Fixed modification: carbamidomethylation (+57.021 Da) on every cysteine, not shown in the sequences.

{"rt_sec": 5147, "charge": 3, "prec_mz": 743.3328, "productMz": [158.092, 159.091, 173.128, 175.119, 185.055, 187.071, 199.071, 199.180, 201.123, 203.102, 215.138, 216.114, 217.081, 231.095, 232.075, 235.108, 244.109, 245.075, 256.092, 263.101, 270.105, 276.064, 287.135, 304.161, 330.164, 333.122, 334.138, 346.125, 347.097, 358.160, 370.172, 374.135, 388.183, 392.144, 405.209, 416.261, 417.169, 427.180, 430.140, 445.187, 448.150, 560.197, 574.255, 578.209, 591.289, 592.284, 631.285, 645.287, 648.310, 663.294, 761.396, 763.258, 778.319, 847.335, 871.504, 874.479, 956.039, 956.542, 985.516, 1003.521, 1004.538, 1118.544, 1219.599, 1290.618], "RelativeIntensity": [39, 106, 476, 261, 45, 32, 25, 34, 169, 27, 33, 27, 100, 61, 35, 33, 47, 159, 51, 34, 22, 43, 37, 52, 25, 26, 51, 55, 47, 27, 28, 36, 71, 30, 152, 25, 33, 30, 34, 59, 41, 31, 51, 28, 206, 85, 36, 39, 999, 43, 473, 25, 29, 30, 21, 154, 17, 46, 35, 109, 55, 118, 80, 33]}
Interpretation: TVEDFADCATDELIGWTER
P(correct): 99%
Not ruled out: n/a
Modified residues: only the fixed ones; Formula: C95H142N24O36S; Calculated monoisotopic mass: 2226.9739 Da; Matched intensity: 87%; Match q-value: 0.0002; Neutral mass: 2226.977 Da; Order not fixed by the main ion series: T1-V2, F5-A6
Marked peaks: [(648.310, "y5"), (173.128, "a2"), (761.396, "y6"), (175.119, "y1"), (591.289, "y4"), (201.123, "b2"), (245.075, "internal ED"), (874.479, "y7"), (405.209, "y3"), (1118.544, "y9"), (1003.521, "y8"), (159.091, "Imm-W"), (217.081, "internal TD"), (1219.599, "y10"), (388.183, "y3-NH3"), (231.095, "internal TE"), (445.187, "b4"), (346.125, "internal TDE"), (304.161, "y2"), (334.138, "internal DFA"), (574.255, "b5-H2O"), (244.109, "internal GW"), (276.064, "internal DC"), (663.294, "b6"), (448.150, "internal DCAT"), (645.287, "b6-H2O"), (158.092, "y1-NH3"), (287.135, "y2-NH3"), (374.135, "internal EDF-H2O"), (631.285, "y5-NH3"), (985.516, "y8-H2O"), (232.075, "internal CA"), (263.101, "internal DF"), (235.108, "internal DF-CO"), (1290.618, "y11"), (187.071, "internal AD"), (427.180, "b4-H2O"), (392.144, "internal EDF"), (778.319, "b7"), (358.160, "internal DEL"), (216.114, "internal GW-CO"), (203.102, "internal TE-CO"), (333.122, "internal CAT"), (199.071, "internal TD-H2O"), (330.164, "b3")]

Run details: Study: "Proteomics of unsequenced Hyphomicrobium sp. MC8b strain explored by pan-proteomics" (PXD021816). Sample organism: Hyphomicrobium sp. MC8b. Digestion was done with trypsin. For these measurements the instrument was Q Exactive HF.